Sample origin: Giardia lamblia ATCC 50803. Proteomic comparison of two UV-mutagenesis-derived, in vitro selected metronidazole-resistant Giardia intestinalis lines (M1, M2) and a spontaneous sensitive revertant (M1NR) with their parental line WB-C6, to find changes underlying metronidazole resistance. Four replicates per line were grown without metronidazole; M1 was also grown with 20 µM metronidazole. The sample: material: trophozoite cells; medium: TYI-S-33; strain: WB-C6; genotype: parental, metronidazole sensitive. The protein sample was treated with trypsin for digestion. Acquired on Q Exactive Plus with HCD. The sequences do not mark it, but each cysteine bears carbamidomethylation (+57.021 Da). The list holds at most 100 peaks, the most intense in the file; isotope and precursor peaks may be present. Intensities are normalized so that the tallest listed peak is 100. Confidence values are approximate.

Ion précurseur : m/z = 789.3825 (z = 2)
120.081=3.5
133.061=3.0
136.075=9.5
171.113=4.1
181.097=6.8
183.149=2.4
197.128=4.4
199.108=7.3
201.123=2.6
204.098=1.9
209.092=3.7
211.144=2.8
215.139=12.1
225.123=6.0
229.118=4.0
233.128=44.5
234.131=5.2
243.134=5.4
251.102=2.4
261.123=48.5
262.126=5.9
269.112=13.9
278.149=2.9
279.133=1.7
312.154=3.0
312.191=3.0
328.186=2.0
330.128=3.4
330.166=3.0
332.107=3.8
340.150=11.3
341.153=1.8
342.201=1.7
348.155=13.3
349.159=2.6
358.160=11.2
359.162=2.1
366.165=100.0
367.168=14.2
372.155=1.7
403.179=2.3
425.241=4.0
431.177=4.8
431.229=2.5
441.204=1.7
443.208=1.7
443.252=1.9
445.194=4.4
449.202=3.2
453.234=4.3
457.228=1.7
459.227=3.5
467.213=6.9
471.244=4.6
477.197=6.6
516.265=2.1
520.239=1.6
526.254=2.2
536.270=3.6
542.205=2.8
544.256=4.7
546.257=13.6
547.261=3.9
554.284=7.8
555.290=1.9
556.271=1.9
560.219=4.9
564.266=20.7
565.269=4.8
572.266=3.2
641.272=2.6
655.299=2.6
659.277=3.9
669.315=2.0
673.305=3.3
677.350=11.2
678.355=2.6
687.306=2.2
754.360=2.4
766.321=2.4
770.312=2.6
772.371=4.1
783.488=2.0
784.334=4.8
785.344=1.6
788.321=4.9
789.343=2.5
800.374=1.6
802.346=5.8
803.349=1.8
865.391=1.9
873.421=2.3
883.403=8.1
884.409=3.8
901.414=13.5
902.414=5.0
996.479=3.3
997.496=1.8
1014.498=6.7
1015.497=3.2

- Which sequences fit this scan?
  ELDLTDDVLPTPYS
ID confidence: 99%

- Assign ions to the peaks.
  {"366.165": "y3", "261.123": "internal PY", "233.128": "internal PY-28", "564.266": "y5", "367.168": "y3 isotope", "269.112": "y2", "546.257": "y5-18", "901.414": "b8", "348.155": "y3-18", "215.139": "a2", "340.150": "b3-18", "677.350": "y6", "358.160": "b3", "136.075": "Imm-Y", "883.403": "b8-18", "554.284": "b5-18", "199.108": "internal PT", "467.213": "y4", "181.097": "internal PT-18", "1014.498": "b9", "225.123": "b2-18", "262.126": "internal PY isotope", "802.346": "b7", "243.134": "b2", "234.131": "internal PY-28 isotope", "902.414": "b8 isotope", "431.177": "internal TDDV", "565.269": "y5 isotope", "784.334": "b7-18", "471.244": "b4", "445.194": "internal DLTD", "453.234": "b4-18", "171.113": "internal PT-28", "425.241": "internal DVLP", "229.118": "internal LD", "547.261": "y5-18 isotope", "884.409": "b8-18 isotope", "332.107": "internal TDD", "459.227": "internal PTPY", "330.128": "internal DDV", "996.479": "b9-18", "1015.497": "b9 isotope", "449.202": "y4-18", "330.166": "a3", "312.191": "internal LPT", "211.144": "internal LP", "678.355": "y6 isotope", "201.123": "internal LD-28", "349.159": "y3-18 isotope", "183.149": "internal LP-28", "251.102": "y2-18", "873.421": "a8", "359.162": "b3 isotope", "328.186": "internal DVL", "555.290": "b5-18 isotope", "443.252": "a4", "803.349": "b7 isotope", "341.153": "b3-18 isotope", "342.201": "internal LDL", "785.344": "b7-18 isotope"}

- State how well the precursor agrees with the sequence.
  The m/z calculates to 789.3827, so the error is -0.2 ppm.

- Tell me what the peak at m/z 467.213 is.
  The annotation at m/z 467.213 is y4, which stands for the last 4 residues (TPYS), charge 1+.

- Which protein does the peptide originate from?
  Ribosomal protein S10B (GL50803_0010919, A8BRX3, Giardia intestinalis), residues 90 to 103.

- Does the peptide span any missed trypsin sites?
  Missed sites: 0.